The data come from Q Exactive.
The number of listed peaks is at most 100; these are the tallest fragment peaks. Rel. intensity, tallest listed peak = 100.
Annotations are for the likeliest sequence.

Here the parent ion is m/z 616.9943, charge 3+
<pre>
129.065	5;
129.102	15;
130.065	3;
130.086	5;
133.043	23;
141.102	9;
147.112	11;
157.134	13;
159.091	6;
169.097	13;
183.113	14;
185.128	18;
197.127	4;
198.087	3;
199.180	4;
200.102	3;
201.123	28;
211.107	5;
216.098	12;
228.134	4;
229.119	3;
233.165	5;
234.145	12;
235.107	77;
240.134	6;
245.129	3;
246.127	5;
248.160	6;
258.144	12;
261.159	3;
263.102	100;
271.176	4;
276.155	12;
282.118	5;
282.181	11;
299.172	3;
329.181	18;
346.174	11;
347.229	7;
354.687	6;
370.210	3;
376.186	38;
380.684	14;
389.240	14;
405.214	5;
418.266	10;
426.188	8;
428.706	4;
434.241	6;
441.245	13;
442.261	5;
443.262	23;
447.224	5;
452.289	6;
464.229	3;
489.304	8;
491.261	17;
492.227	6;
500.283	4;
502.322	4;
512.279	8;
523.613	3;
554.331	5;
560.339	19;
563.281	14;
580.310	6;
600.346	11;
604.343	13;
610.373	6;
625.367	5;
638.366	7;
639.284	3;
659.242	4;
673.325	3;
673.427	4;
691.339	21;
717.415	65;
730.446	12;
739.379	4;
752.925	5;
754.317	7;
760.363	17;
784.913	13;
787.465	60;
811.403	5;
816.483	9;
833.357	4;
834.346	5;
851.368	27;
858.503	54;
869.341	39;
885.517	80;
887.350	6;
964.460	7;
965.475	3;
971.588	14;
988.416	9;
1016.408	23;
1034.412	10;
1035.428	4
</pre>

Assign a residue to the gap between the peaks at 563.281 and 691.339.
The spacing of 128.058 matches glutamine (Q), whose residue mass is 128.059.

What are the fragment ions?
147.112: y1 +K
248.160: y2 +T
434.241: y3 +W
491.261: y4 +G
604.343: y5 +L
885.517: y8 +PAL
443.262: y8^2
258.144: b2 +KE
405.214: b3 +F
563.281: b5 +SA
691.339: b6 +Q
346.174: b6^2
851.368: b7 +C(+57.02)
426.188: b7^2
964.460: b8 +I
129.102: y1-18
130.086: y1-17
240.134: b2-18
673.325: b6-18
833.357: b7-18
834.346: b7-17
282.181: int. IPA
452.289: int. PALLG
638.366: int. PALLGW
133.043: C(cam) immonium
159.091: W immonium
965.475: b8 isotope

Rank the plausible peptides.
KEFSAQC(+57.02)IPALLGWTK 0.99

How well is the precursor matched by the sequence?
The theoretical m/z is 616.9941, which gives an error of +0.4 ppm.

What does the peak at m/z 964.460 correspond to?
m/z 964.460 is labelled b8, which refers to the first 8 residues (KEFSAQCI), charge 1+.

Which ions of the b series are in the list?
b2, b3, b5, b6, b7 and b8.

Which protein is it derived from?
E3 ubiquitin-protein ligase listerin (LTN1, O94822), residues 1140 to 1155.